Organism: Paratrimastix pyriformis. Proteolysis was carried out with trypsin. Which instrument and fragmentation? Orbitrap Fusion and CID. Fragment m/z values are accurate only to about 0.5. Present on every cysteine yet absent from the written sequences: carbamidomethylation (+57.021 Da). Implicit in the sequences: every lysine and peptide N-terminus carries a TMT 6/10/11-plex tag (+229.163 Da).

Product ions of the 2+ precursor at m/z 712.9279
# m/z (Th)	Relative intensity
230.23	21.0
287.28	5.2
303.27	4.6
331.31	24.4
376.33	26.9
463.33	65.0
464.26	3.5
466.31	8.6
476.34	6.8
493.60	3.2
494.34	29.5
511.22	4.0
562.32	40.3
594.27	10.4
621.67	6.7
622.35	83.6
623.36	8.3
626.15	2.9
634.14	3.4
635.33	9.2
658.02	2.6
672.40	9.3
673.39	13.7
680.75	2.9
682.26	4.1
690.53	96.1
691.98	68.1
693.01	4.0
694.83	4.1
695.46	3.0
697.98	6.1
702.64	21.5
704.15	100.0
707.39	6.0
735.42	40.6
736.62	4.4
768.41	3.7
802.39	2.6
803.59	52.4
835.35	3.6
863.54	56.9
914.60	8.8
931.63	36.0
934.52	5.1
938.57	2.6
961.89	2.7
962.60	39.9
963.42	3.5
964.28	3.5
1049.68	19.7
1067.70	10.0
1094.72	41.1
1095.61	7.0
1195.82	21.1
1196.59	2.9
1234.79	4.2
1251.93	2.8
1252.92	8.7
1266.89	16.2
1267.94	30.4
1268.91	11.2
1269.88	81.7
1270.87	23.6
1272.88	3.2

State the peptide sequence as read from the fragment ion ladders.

The precursor, m/z 712.9279 with charge state 2+, has neutral mass 1423.841 Da.

y-ion ladder, read starting at the C-terminus, from H2O plus a proton (19.018):
y1 376.33: +357.31 = K(+229.16)
y2 463.33: +87.00 = S
y3 562.32: +98.99 = V
y4 690.53: +128.21 = Q
y5 803.59: +113.06 = L/I
y6 931.63: +128.04 = Q
y7 1094.72: +163.09 = Y
Last y -> MH+ (whole peptide): 330.13 = T with the terminal +229.16

b ladder, starting at 1.007 for a proton, read from the N-terminus:
b1 331.31: +330.30 = T with the terminal +229.16
b2 494.34: +163.03 = Y
b3 622.35: +128.01 = Q
b4 735.42: +113.07 = L/I
b5 863.54: +128.12 = Q
b6 962.60: +99.06 = V
b7 1049.68: +87.08 = S
From the final b ion to the whole peptide (MH+ minus water): 357.16 = K(+229.16)

Peptide match TYQIQVSK; calc. mass 1423.844 Da. These steps cannot tell L from I.

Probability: 99%
Fragment matches: 376.33: y1 | 463.33: y2 | 562.32: y3 | 690.53: y4 | 803.59: y5 | 931.63: y6 | 1094.72: y7 | 331.31: b1 | 494.34: b2 | 622.35: b3 | 735.42: b4 | 863.54: b5 | 962.60: b6 | 1049.68: b7 | 672.40: y4-H2O | 673.39: y4-NH3 | 914.60: y6-NH3 | 476.34: b2-H2O | 303.27: a1 | 466.31: a2 | 594.27: a3 | 707.39: a4 | 934.52: a6 | 704.15: prec-H2O^2 | 464.26: y2 isotope | 623.36: b3 isotope | 736.62: b4 isotope | 963.42: b6 isotope | 1095.61: y7 isotope